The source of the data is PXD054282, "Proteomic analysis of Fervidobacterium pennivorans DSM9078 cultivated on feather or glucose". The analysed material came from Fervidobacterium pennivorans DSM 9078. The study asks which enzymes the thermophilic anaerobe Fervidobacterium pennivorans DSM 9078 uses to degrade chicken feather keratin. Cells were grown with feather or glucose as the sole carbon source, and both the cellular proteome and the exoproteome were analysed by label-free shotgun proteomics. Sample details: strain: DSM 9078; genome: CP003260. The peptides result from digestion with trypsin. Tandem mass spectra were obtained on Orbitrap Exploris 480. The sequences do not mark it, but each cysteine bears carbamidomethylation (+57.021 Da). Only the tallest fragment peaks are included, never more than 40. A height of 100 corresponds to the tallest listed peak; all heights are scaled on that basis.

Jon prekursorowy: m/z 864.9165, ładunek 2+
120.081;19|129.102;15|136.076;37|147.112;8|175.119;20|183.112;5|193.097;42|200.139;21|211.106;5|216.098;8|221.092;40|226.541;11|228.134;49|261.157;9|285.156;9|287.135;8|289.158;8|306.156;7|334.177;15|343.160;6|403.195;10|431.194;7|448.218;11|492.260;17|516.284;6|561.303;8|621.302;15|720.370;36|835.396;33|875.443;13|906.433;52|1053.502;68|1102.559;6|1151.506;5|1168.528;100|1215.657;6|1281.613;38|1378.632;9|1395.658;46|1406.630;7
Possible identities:
1. GYINLDFADVESVMR (prob. 99%)
Monoisotopic mass: 1727.8189 Da; Matched intensity: 84%; Backbone bonds with an ion: 12 of 14; Protein: Cell division protein FtsZ (ftsZ, H9UAH5); Protein positions: 214-228; Precursor neutral mass: 1727.818 Da; Residues the ladder does not order: G1-Y2, S12-V13
Peak annotations:
m/z 175.119: y1
m/z 306.156: y2
m/z 492.260: y4
m/z 621.302: y5
m/z 720.370: y6
m/z 835.396: y7
m/z 906.433: y8
m/z 1053.502: y9
m/z 1168.528: y10
m/z 1281.613: y11
m/z 1395.658: y12
m/z 221.092: b2
m/z 334.177: b3
m/z 448.218: b4
m/z 561.303: b5
m/z 1151.506: y10-NH3
m/z 1378.632: y12-NH3
m/z 431.194: b4-NH3
m/z 193.097: a2
m/z 200.139: internal IN-CO
m/z 228.134: internal IN
m/z 343.160: internal NLD
m/z 120.081: immonium F
m/z 136.076: immonium Y